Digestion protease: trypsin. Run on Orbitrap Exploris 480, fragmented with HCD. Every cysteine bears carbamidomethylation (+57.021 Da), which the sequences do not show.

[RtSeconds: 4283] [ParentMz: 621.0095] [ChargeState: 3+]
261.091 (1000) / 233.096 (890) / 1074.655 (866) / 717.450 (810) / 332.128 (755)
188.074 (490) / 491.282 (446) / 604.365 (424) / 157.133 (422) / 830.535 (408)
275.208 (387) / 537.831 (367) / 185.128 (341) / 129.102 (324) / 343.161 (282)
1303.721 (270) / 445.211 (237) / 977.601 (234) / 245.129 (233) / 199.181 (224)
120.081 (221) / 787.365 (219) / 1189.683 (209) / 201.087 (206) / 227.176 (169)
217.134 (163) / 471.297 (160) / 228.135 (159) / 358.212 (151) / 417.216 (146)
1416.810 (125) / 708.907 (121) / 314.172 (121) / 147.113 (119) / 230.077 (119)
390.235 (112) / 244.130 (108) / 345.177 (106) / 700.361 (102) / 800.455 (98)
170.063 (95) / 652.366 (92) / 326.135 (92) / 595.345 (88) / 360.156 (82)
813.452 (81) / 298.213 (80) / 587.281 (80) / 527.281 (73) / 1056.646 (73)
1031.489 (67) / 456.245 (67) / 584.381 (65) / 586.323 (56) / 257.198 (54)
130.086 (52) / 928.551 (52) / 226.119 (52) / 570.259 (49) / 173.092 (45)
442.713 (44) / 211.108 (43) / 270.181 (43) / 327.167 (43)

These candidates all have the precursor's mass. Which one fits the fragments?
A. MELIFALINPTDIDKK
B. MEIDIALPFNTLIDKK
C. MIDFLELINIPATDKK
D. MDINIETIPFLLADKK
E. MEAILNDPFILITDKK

Answer: E

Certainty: 0.99
Marked peaks:
mz,ion
147.113,y1 +K
275.208,y2 +K
390.235,y3 +D
491.282,y4 +T
604.365,y5 +I
717.450,y6 +L
830.535,y7 +I
977.601,y8 +F
1074.655,y9 +P
537.831,y9++
1189.683,y10 +D
595.345,y10++
1303.721,y11 +N
652.366,y11++
1416.810,y12 +L
708.907,y12++
261.091,b2 +ME
332.128,b3 +A
445.211,b4 +I
787.365,b7 +LND
1031.489,b9 +PF
129.102,y1-H2O
130.086,y1-NH3
257.198,y2-H2O
1056.646,y9-H2O
233.096,a2
417.216,a4
157.133,int AI-CO
173.092,int EA-CO
185.128,int AI
199.181,int IL-CO
201.087,int EA
217.134,int PF-CO
227.176,int IL
228.135,int LN
230.077,int ND
244.130,int DK
245.129,int PF
298.213,int AIL
314.172,int EAI
327.167,int TDK-H2O
343.161,int LND
345.177,int TDK
358.212,int PFI
360.156,int DPF
456.245,int ILND
471.297,int PFIL
584.381,int PFILI
120.081,imm F